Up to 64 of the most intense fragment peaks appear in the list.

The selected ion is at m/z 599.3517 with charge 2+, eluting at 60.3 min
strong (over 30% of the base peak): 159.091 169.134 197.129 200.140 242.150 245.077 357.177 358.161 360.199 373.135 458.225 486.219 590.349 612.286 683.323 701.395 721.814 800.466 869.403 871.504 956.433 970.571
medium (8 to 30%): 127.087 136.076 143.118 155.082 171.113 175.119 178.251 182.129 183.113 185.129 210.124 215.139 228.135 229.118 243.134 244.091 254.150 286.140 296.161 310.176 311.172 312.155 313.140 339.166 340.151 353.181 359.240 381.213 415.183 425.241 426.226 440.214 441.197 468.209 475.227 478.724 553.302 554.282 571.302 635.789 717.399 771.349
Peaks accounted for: 175.12 (y1 +R), 359.24 (y3 +LA), 701.40 (y6 +NID), 800.47 (y7 +V), 871.50 (y8 +A), 970.57 (y9 +V), 228.14 (b2 +QV), 210.12 (b2-18), 310.18 (b3-17), 381.21 (b4-17), 200.14 (a2), 590.35 (precursor-18^2)
Best candidate: QVVAVNIDLAR
Confidence: 99%
Runners-up: none in contention
Mods: none; Calculated mass: 1196.6877 Da; Backbone bonds with an ion: 6 of 10; Source protein: Flp pilus assembly CpaB (Moth_0334, Q2RLM1); Protein positions: 119-129; Residues whose order the peaks leave open: Q1-V2, N6-D8, L9-A10

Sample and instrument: The material is from Moorella thermoacetica ATCC 39073. Sample conditions: strain: ATCC 39073. The sample was digested using trypsin. Recorded with HCD fragmentation (instrument: Orbitrap Fusion Lumos).